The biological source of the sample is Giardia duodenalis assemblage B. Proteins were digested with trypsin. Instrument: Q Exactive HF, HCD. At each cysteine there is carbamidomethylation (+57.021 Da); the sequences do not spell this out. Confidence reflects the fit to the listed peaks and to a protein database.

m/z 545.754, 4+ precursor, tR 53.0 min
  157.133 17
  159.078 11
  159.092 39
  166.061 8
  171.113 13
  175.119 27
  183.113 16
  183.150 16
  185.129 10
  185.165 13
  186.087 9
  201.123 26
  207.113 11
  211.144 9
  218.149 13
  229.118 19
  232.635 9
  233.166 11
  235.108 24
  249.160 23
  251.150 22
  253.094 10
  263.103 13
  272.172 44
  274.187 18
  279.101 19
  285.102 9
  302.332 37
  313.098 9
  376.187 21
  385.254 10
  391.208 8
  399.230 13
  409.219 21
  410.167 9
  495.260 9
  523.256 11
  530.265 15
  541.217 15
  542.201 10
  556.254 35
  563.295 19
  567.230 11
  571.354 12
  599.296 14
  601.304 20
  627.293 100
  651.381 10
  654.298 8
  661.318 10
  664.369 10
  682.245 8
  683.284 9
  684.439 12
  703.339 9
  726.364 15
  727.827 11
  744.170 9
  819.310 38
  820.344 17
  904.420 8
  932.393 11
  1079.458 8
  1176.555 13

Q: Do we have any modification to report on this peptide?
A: Yes, it carries oxidation on M5.

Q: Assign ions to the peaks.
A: 279.101 = y2 | 567.230 = y4 | 682.245 = y5 | 819.310 = y6 | 932.393 = y7 | 1079.458 = y8 | 727.827 = y11^2 | 251.150 = b2 | 409.219 = b4 | 556.254 = b5 | 627.293 = b6 | 726.364 = b7 | 391.208 = b4-H2O | 563.295 = b6-CH4SO | 599.296 = a6 | 376.187 = int LDF | 410.167 = int DFF | 523.256 = int LDFF | 541.217 = int HDCK

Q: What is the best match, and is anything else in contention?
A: LHSAM(ox)AVLDFFLHDCKME [near certain]

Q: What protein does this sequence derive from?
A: ornithine carbamoyltransferase (QR46_4600, A0A132NMX2), residues 328 to 345.

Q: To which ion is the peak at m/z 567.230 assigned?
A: The ion observed at m/z 567.230 is y4. It represents the last 4 residues (CKME), charge 1+.

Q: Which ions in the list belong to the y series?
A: y2, y4, y5, y6, y7, y8 and y11.